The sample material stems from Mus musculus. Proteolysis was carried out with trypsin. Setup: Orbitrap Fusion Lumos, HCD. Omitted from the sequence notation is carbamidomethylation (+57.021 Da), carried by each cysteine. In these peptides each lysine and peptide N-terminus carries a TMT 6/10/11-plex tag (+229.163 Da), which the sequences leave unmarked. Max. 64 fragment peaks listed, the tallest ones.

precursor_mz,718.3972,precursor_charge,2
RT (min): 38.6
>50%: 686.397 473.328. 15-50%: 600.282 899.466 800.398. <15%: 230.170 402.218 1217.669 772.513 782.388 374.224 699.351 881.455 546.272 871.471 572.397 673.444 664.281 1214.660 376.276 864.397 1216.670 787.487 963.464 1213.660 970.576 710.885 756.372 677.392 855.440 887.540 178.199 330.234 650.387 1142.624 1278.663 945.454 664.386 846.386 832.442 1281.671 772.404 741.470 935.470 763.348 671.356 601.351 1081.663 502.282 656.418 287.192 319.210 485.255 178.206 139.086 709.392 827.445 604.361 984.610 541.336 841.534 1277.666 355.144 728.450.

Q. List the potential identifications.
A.
  GDM(+15.99)DVTVPK | confident, 99%

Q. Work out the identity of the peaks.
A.
230.17  tag ion
287.19  b1
374.22  a2
376.28  y1
402.22  b2
473.33  y2
485.26  b3-CH4SO
572.40  y3
600.28  b4-CH4SO
656.42  y4-NH3
664.28  b4
673.44  y4
686.40  precursor-CH4SO^2+
699.35  b5-CH4SO
709.39  precursor-H2O^2+
763.35  b5
772.51  y5
800.40  b6-CH4SO
846.39  b6-H2O
864.40  b6
887.54  y6
899.47  b7-CH4SO
935.47  a7
945.45  b7-H2O
963.46  b7
970.58  y7-CH4SO

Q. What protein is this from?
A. AHNAK nucleoprotein (Ahnak, E9Q616), residues 1210 to 1218.

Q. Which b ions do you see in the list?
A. b1, b2, b4, b5, b6 and b7.

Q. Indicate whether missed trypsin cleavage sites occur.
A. It has none.